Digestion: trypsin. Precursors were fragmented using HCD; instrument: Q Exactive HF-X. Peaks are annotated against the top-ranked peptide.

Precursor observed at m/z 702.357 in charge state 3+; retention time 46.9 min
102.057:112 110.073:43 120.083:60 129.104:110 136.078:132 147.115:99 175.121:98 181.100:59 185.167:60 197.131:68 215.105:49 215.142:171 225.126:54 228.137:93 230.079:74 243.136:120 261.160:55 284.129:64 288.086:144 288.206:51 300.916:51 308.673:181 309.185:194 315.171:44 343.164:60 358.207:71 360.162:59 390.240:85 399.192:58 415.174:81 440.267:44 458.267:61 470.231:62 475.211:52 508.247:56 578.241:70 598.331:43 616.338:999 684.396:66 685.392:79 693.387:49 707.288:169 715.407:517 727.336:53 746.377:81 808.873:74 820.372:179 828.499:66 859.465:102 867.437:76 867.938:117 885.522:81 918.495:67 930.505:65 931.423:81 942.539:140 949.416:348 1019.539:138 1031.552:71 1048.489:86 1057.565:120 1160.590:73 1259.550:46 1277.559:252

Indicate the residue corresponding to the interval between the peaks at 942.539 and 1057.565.
For a gap of 115.026, the match is aspartate (D), with residue mass 115.027.

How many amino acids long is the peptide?
19 residues long.

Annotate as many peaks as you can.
[(147.12, "y1"), (390.24, "y4"), (616.34, "y6"), (308.67, "y6++"), (715.41, "y7"), (358.21, "y7++"), (828.50, "y8"), (885.52, "y9"), (942.54, "y10"), (1057.57, "y11"), (415.17, "b3"), (578.24, "b4"), (707.29, "b5"), (820.37, "b6"), (949.42, "b7"), (475.21, "b7++"), (1048.49, "b8"), (1277.56, "b11"), (129.10, "y1-H2O"), (598.33, "y6-H2O"), (1259.55, "b11-H2O"), (197.13, "int VP"), (215.11, "int VD"), (215.14, "int EI-CO"), (225.13, "int EI-H2O"), (228.14, "int GGI"), (230.08, "int DGG"), (243.14, "int EI"), (343.16, "int DGGI"), (399.19, "int PETA"), (470.23, "int PETAA"), (102.06, "E immonium"), (110.07, "H immonium"), (136.08, "Y immonium")]

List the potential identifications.
1. NYHYEIEVDGGIVPETAAK - very high